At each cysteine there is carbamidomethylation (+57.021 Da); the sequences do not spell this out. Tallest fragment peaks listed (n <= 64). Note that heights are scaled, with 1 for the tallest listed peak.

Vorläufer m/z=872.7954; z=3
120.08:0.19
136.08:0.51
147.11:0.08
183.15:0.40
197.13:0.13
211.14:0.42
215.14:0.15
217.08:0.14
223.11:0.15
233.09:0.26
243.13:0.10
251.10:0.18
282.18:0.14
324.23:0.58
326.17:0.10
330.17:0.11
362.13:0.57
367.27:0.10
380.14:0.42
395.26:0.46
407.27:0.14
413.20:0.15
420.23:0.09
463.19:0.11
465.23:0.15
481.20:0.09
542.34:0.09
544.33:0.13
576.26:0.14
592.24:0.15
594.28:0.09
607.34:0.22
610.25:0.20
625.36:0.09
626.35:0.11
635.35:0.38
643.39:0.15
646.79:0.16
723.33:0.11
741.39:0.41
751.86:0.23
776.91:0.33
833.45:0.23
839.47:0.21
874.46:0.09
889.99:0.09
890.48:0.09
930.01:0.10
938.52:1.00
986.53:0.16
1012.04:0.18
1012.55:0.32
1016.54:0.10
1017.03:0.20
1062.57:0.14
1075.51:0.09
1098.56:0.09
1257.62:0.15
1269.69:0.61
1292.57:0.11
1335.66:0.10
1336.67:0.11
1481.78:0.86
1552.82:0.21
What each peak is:
120.08	imm. F
136.08	imm. Y
147.11	y(1)
183.15	internal PI-CO
197.13	internal IT-H2O
211.14	internal PI
215.14	internal IT
217.08	internal SE
223.11	a(2)
233.09	b(2)-H2O
243.13	internal EI
251.10	b(2)
282.18	internal LAP
324.23	internal PIL
330.17	internal SEI
362.13	b(3)-H2O
380.14	b(3)
395.26	internal PILA
407.27	y(3)
544.33	y(4)
576.26	b(5)-H2O
594.28	b(5)
607.34	internal PILAPD
626.35	y(11)-H2O 2+
635.35	y(11) 2+
643.39	y(5)
723.33	b(6)-H2O
741.39	y(13) 2+
776.91	y(14) 2+
833.45	y(15) 2+
889.99	y(16) 2+
930.01	y(17)-NH3 2+
938.52	y(17) 2+
1012.04	y(18) 2+
1012.55	y(18) 2+ M+1
1062.57	y(19) 2+
1269.69	y(11)
1481.78	y(13)
1552.82	y(14)
Sequence: YSEITFPILAPDPATNKDVHFLK (0.99)
Modifications: none; Chemical formula: C123H186N28O35; Monoisotopic mass: 2615.3635 Da; Explained intensity: 77%; Bond coverage: 14 of 22; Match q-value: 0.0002; Observed mass: 2615.364 Da; Residues whose order the peaks leave open: Y1-S2, P11-D12, P13-D18, F21-L22

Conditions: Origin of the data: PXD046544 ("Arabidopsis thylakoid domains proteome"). The material is from Arabidopsis thaliana. The proteins had been digested by trypsin. Instrument used: Q Exactive. Fragmentation used: HCD.